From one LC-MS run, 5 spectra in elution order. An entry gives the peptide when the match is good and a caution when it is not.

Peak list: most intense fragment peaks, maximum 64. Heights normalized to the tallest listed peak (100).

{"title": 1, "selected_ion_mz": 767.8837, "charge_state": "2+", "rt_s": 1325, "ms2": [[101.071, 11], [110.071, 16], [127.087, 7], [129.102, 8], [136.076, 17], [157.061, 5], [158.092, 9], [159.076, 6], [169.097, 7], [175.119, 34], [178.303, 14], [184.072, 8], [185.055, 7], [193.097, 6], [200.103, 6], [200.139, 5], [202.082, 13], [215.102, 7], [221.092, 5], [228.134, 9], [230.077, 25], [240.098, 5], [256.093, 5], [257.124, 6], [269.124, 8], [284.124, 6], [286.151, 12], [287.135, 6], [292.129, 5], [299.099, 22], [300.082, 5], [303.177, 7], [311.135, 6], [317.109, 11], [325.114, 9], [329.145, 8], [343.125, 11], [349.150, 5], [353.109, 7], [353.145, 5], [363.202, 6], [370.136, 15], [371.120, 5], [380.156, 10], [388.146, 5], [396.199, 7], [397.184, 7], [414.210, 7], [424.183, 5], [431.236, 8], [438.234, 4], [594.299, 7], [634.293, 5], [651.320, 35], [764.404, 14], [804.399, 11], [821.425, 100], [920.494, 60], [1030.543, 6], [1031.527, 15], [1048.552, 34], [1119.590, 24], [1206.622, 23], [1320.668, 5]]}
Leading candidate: VN[+0.9840]NSAQVGLGYQQR [98%]
Error: -0.5 ppm; Cleavages seen: 12 of 13; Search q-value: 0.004; Organism: Scylla paramamosain
Annotated peaks: 175.12: y1, 303.18: y2, 431.24: y3, 594.30: y4, 651.32: y5, 764.40: y6, 821.43: y7, 920.49: y8, 1048.55: y9, 1119.59: y10, 1206.62: y11, 1320.67: y12, 215.10: b2, 329.15: b3, 158.09: y1-NH3, 286.15: y2-NH3, 414.21: y3-NH3, 634.29: y5-NH3, 804.40: y7-NH3, 1031.53: y9-NH3, 311.14: b3-H2O, 159.08: internal SA, 184.07: internal NS-H2O, 193.10: internal GY-CO, 200.10: internal AQ, 200.14: internal QV-CO, 202.08: internal NS, 221.09: internal GY, 228.13: internal QV, 230.08: internal N[+0.9840]N, 257.12: internal QQ, 269.12: internal SAQ-H2O, 287.14: internal SAQ, 292.13: internal YQ, 299.10: internal N[+0.9840]NS-H2O, 317.11: internal N[+0.9840]NS, 349.15: internal GYQ, 388.15: internal N[+0.9840]NSA, 101.07: imm Q, 136.08: imm Y

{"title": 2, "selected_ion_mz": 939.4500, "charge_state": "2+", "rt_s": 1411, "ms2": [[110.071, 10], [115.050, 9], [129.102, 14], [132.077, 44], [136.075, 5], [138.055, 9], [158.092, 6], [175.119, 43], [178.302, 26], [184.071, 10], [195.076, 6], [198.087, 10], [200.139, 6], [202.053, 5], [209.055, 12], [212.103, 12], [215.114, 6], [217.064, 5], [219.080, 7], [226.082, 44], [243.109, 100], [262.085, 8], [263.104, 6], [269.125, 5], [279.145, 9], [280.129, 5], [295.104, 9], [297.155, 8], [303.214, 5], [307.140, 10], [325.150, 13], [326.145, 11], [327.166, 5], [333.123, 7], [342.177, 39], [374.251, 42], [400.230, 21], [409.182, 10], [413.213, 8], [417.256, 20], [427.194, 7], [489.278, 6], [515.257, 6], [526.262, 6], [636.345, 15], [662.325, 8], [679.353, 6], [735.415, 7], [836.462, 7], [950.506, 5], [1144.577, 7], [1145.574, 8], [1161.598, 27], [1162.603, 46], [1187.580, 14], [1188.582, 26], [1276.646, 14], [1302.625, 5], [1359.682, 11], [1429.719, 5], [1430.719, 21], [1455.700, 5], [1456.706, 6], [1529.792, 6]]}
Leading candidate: no confident match

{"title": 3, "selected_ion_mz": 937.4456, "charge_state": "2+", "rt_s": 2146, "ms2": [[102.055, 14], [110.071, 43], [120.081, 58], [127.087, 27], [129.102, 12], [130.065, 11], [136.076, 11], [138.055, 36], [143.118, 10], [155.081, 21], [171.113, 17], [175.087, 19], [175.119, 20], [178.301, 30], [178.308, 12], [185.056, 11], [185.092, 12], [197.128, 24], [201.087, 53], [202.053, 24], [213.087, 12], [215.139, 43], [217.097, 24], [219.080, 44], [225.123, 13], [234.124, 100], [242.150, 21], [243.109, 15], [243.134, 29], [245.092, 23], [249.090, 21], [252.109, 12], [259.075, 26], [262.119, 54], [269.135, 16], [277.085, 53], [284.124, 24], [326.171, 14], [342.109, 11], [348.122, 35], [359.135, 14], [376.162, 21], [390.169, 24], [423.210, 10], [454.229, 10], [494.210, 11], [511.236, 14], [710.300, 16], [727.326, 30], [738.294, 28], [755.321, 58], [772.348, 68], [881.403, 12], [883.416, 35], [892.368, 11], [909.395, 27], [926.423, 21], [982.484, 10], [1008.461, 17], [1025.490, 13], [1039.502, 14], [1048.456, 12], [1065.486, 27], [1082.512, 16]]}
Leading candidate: NFNQGGHK[+43.0058]VGLAM[+15.9949]ELEA [40%]
Annotated peaks: 262.12: b2, 376.16: b3, 755.32: b7, 926.42: b8, 1025.49: b9, 1082.51: b10, 201.09: y2-H2O, 245.09: b2-NH3, 359.14: b3-NH3, 738.29: b7-NH3, 909.40: b8-NH3, 1008.46: b9-NH3, 1065.49: b10-NH3, 234.12: a2, 727.33: a7, 242.15: internal GLA, 243.11: internal QGG, 252.11: internal GGH, 348.12: internal AM[+15.9949]E, 390.17: internal M[+15.9949]EL, 423.21: internal GGHK[+43.0058], 102.06: imm E, 110.07: imm H, 120.08: imm F

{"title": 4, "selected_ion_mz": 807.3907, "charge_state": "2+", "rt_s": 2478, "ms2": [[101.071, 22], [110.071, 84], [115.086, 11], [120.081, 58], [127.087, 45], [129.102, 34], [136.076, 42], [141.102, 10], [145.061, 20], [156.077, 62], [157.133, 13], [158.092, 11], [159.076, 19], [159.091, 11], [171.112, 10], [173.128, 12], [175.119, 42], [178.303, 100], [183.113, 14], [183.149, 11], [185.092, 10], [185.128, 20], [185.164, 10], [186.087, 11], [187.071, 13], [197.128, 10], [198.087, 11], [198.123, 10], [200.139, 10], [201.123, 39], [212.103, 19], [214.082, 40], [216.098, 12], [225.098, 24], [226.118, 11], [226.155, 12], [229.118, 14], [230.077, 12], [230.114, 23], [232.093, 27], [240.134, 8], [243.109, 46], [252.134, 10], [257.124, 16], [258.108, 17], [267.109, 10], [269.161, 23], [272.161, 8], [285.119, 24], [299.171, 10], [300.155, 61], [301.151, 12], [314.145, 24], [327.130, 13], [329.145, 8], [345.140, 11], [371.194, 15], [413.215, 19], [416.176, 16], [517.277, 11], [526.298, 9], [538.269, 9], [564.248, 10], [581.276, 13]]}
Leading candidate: SGSAADTQAIADIVASH [80%]
Annotated peaks: 156.08: y1, 243.11: y2, 314.15: y3, 413.22: y4, 526.30: y5, 145.06: b2, 232.09: b3, 225.10: y2-H2O, 214.08: b3-H2O, 285.12: b4-H2O, 198.09: internal GSA-H2O, 212.10: internal SAA-H2O, 216.10: internal GSA, 230.11: internal SAA, 258.11: internal AAD, 300.16: internal IAD, 301.15: internal TQA, 327.13: internal DTQ-H2O, 345.14: internal DTQ, 371.19: internal AIAD, 416.18: internal ADTQ, 101.07: imm Q, 110.07: imm H

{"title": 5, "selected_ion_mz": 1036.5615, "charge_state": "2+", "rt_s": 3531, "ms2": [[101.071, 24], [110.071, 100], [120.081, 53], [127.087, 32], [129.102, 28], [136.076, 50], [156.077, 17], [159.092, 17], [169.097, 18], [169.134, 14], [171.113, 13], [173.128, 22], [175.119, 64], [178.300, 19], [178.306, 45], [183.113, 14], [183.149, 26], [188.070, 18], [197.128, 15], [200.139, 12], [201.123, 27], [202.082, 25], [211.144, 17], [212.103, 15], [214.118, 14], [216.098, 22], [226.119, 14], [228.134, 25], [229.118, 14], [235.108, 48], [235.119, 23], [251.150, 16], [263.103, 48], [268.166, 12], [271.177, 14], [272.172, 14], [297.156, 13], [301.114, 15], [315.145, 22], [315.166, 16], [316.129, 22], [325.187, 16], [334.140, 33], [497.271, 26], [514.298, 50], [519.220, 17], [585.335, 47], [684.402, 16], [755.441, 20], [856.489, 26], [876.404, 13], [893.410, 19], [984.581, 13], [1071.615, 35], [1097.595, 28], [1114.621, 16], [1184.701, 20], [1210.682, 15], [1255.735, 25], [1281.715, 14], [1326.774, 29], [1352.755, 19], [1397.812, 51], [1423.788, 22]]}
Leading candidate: not identified

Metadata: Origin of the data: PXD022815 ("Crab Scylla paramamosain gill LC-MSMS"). The biological source of the sample is Scylla paramamosain. Proteins were proteolysed with trypsin. Note that the data were acquired on Orbitrap Fusion Lumos with HCD fragmentation.